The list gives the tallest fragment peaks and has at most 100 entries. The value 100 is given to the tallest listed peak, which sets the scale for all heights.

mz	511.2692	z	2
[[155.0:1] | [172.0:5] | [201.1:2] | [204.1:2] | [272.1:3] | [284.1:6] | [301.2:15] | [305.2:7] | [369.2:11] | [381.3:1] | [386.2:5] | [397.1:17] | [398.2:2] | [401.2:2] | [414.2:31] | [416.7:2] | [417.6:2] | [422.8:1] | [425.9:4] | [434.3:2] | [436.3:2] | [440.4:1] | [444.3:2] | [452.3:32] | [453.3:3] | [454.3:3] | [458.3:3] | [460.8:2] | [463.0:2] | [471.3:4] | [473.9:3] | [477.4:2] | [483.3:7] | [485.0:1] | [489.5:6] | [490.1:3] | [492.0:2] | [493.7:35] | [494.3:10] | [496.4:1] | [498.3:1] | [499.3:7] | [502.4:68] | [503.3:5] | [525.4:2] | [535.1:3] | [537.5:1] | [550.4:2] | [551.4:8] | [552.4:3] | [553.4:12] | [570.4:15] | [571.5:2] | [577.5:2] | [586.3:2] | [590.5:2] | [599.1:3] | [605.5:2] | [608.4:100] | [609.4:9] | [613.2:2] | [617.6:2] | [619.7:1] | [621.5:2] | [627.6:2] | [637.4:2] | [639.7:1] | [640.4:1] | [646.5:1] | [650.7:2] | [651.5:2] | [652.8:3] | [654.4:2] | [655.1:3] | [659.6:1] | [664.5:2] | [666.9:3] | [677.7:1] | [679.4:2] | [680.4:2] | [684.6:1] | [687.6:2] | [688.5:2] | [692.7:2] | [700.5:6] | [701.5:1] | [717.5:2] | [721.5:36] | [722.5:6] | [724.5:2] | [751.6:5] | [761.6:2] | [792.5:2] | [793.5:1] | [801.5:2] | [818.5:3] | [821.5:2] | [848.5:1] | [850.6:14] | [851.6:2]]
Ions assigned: y(3) +TGK = 305.2, y(4) +F = 452.3, y(5) +V = 551.4, y(6) +G = 608.4, y(7) +I = 721.5, y(8) +E = 850.6, b(2) +GN = 172.0, b(3) +E = 301.2, b(4) +I = 414.2, b(5) +G = 471.3, b(6) +V = 570.4, b(7) +F = 717.5, b(8) +T = 818.5, y(4)-H2O = 434.3, b(3)-NH3 = 284.1, b(4)-NH3 = 397.1, b(5)-NH3 = 454.3, b(6)-NH3 = 553.4, b(7)-NH3 = 700.5, b(8)-NH3 = 801.5, a(4) = 386.2, prec-H2O(2+) = 502.4, b(4)-NH3 M+1 = 398.2, b(6) M+1 = 571.5, y(6) M+1 = 609.4, b(7)-NH3 M+1 = 701.5, y(7) M+1 = 722.5, y(8) M+1 = 851.6
Match: GNEIGVFTGK (confidence 99%)
Matched intensity: 67%
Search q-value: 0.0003
Stretches of unproven order: G1-N2, G9-K10

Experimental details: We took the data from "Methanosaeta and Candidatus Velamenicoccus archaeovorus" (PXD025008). Proteins were subjected to digestion with trypsin. The mass spectrometer used was LTQ Orbitrap Velos, with CID as the fragmentation method. Low-resolution MS/MS; allow 0.5 m/z on fragment masses.